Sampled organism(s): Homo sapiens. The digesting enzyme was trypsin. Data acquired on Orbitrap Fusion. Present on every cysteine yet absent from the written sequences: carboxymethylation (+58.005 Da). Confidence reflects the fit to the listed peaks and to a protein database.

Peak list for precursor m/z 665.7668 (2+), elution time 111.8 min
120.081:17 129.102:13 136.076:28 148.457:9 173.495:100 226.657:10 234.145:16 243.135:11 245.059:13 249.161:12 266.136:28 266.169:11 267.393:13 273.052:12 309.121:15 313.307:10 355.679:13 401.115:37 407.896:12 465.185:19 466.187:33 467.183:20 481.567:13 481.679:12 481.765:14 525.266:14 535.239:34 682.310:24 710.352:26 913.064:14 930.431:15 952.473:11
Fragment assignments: 234.145 = y2 +SK; 535.239 = y5 +GED; 682.310 = y6 +F; 930.431 = y8 +FT; 273.052 = b2 +[-17.0265]-QC; 401.115 = b3 +Q; 129.102 = y1-H2O; 245.059 = a2; 120.081 = imm(F)
Possible peptides:
1. [-17.0265]-QCQFTFGEDSK, very strong
Modified residues: cyclisation to pyroglutamate on the N-terminus
Chemical formula: C57H79N13O22S
Calculated monoisotopic mass: 1329.5183 Da
Error: +0.5 ppm
Explained intensity: 29%
Backbone bonds with an ion: 5 of 10
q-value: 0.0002
Protein: A disintegrin and metalloproteinase with thrombospondin motifs 1 (ADAMTS1, Q9UHI8)
Protein positions: 487-497
Taxon: Homo sapiens
Neutral mass: 1329.519 Da